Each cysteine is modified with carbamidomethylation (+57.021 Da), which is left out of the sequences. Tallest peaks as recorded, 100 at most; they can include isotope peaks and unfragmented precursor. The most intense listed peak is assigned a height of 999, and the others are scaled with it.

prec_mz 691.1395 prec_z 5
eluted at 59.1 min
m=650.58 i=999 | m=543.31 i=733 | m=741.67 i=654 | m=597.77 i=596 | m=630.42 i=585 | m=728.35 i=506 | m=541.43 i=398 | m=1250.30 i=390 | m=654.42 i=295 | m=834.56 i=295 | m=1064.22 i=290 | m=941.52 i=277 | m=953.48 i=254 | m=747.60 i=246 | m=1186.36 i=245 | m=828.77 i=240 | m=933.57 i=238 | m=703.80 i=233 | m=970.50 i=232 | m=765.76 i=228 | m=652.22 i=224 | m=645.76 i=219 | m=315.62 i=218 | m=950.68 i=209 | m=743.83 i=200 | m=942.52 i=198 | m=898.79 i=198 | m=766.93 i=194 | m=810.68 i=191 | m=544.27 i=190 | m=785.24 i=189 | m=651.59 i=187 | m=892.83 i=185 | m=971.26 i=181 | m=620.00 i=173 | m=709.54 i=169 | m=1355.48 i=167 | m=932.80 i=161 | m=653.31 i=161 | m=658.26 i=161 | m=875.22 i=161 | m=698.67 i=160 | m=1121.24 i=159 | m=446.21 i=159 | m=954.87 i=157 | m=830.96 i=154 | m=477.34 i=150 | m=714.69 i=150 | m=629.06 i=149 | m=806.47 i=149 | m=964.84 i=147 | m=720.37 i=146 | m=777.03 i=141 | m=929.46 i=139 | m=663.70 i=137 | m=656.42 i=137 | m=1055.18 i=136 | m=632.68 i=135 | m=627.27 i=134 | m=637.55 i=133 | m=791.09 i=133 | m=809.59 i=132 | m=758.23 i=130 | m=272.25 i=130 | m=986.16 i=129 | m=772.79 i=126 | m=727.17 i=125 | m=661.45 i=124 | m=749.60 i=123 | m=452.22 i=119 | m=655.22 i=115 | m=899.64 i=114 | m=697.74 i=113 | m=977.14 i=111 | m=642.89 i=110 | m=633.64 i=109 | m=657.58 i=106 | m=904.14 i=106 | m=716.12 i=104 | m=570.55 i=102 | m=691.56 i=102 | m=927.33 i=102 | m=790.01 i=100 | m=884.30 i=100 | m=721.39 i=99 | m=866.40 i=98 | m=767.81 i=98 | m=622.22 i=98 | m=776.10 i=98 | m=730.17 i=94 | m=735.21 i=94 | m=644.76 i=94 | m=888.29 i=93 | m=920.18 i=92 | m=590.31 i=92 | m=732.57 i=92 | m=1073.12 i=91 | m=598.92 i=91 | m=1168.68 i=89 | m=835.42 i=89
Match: ISENYSDKSDVENADESSSSILKPLISPAAER - 99%
Formula: C145H235N39O58
Mass error: -0.8 ppm
Bonds covered: 12 of 31
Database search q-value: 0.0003
Interpreted peaks: 446.21 y4, 543.31 y5, 630.42 y6, 953.48 y9, 541.43 y10^2, 597.77 y11^2, 828.77 y16^2, 950.68 y18^2, 620.00 b11^2, 777.03 b14^2, 834.56 b15^2, 1073.12 b20^2, 1186.36 b22^2, 1250.30 b23^2, 1355.48 b25^2, 741.67 y14^2 or b13^2, 986.16 b18^2 or y19^2, 544.27 y5 isotope

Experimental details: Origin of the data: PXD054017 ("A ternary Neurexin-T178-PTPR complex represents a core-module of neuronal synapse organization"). Species listed for the study: Mus musculus and Rattus norvegicus. Conditions of this sample: material: brain membrane fraction; treatment: affinity purification with anti-TAFA2; method: Orbitrap Elite, CID top10. The proteins were cleaved with trypsin. How were the ions fragmented? By CID. MS2 resolution: low (0.5 m/z tolerance).